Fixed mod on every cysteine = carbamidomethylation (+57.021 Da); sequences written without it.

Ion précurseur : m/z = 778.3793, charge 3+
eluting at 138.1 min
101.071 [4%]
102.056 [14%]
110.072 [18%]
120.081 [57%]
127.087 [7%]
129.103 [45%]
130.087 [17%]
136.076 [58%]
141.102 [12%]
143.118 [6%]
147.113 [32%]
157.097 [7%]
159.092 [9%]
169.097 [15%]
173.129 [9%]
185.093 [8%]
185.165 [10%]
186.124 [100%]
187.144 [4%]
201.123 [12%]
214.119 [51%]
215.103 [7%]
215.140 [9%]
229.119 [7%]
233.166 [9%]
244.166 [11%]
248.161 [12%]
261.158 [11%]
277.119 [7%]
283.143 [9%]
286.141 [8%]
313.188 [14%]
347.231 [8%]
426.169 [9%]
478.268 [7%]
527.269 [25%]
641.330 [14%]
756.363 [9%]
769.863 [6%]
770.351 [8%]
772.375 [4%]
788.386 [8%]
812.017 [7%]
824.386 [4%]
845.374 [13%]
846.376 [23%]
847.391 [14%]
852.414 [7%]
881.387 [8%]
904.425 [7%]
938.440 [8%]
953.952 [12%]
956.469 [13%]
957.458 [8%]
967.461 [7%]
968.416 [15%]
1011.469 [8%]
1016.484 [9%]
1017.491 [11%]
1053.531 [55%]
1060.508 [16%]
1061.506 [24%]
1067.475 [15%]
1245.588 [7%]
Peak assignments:
y1: 147.113
y2: 248.161
y3: 347.231
y4: 478.268
y5: 641.330
y6: 756.363
y8: 956.469
y9: 1053.531
y9 2+: 527.269
y17 2+: 967.461
y19 2+: 1060.508
b2: 214.119
b3: 313.188
y1-H2O: 129.103
y1-NH3: 130.087
y7-NH3: 852.414
a2: 186.124
precursor-H2O 3+: 772.375
int PS-CO: 157.097
int SL-CO: 173.129
int PS: 185.093
int SL: 201.123
int LD: 229.119
int FE: 277.119
imm. E: 102.056
imm. F: 120.081
imm. Y: 136.076
Proposed peptides:
1. NVVSGKTSACFEPSLDYMVTK, near certain, 99%
PTMs: only the fixed ones
Formula: C101H161N25O34S2
Intensity explained: 62%
Protein match: Carbamoyl-phosphate synthase [ammonia], mitochondrial (CPS1, P31327)
Residues: 752-772
Taxon: Homo sapiens
Precursor neutral mass: 2332.116 Da
Residues the ladder does not order: N1-V2, G5-E12, S14-L15

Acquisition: Organism of origin: Homo sapiens. Conditions of this sample: method: Q Exactive, LC-MS/MS. Protein cleavage by trypsin. For these spectra the fragmentation method was HCD.